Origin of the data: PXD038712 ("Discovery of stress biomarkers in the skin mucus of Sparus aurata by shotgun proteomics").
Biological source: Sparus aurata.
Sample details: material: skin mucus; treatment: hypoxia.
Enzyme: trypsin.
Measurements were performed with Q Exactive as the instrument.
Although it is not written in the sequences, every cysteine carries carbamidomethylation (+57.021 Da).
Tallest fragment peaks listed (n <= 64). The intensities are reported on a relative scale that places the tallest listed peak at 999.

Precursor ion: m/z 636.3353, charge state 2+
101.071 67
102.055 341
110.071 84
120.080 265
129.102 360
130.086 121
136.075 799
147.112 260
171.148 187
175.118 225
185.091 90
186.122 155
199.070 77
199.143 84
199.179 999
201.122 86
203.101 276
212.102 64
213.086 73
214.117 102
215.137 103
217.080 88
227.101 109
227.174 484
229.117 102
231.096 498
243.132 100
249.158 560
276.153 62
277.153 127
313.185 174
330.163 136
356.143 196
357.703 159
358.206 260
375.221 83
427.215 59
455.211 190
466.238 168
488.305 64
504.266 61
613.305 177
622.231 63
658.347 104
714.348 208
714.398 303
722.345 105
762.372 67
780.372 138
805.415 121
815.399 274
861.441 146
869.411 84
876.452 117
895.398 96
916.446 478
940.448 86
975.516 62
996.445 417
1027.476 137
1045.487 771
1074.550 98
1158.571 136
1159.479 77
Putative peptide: ILETTTFYQR
Probability correct: 99%
Chemical formula: C58H90N14O18 | Theoretical neutral mass: 1270.6558 Da | Explained intensity: 52% | Protein: UDP-glucose ceramide glucosyltransferase-like 1 (UGGT1, A0A671YMB6) | Protein positions: 650-659 | Measured neutral mass: 1270.656 Da
Fragment annotation:
m/z 101.07: Imm-Q
m/z 102.06: Imm-E
m/z 120.08: Imm-F
m/z 136.08: Imm-Y
m/z 175.12: y1
m/z 185.09: int. TT-H2O
m/z 199.18: a2
m/z 203.10: int. TT
m/z 213.09: int. ET-H2O
m/z 215.14: int. LE-CO
m/z 227.17: b2
m/z 231.10: int. ET
m/z 243.13: int. LE
m/z 466.24: y3
m/z 613.31: y4
m/z 714.35: y5
m/z 815.40: y6
m/z 916.45: y7
m/z 1027.48: y8-H2O
m/z 1045.49: y8
m/z 1158.57: y9
Likely also present: IYTDFEEVEK, charge 2, m/z 636.80; its peaks: y1 147.11, y2 276.15, b2 277.15, y3 375.22, y4 504.27, y6 780.37, y7 895.40, y8 996.45